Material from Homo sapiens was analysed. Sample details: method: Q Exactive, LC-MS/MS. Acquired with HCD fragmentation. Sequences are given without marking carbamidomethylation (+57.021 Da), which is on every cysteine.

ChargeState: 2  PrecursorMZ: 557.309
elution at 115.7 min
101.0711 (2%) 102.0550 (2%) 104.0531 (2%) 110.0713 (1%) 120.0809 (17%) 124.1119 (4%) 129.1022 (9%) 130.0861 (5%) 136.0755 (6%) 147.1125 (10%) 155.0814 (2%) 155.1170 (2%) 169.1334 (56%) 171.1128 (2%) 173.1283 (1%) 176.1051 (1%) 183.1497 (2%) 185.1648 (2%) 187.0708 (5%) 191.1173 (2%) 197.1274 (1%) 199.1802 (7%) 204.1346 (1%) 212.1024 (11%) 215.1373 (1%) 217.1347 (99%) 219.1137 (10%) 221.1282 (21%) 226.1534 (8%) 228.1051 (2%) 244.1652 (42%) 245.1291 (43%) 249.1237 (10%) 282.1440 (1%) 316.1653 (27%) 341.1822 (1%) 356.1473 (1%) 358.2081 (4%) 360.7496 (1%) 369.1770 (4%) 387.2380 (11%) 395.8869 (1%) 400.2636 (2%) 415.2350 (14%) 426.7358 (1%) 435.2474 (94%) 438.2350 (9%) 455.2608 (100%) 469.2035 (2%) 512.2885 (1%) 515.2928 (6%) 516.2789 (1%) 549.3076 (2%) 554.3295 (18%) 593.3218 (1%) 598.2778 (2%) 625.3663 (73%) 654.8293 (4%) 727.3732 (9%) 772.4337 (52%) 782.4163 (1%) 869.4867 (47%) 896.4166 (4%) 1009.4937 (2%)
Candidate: LMPFAVPNPK
Conf.: 0.99
Intensity explained: 86% | Protein match: Fumarylacetoacetase (FAH, P16930) | Taxon: Homo sapiens
Labelled peaks: 147.1125: y1 +K; 244.1652: y2 +P; 358.2081: y3 +N; 455.2608: y4 +P; 554.3295: y5 +V; 625.3663: y6 +A; 772.4337: y7 +F; 869.4867: y8 +P; 435.2474: y8^2; 245.1291: b2 +LM; 129.1022: y1-18; 130.0861: y1-17; 226.1534: y2-18; 341.1822: y3-17; 438.2350: y4-17; 426.7358: y8-17^2; 217.1347: a2; 169.1334: VP-28 internal; 171.1128: AV internal; 191.1173: FA-28 internal; 197.1274: VP internal; 212.1024: PN internal; 219.1137: FA internal; 316.1653: PFA internal; 415.2350: PFAV internal; 512.2885: PFAVP internal; 104.0531: M immonium; 120.0809: F immonium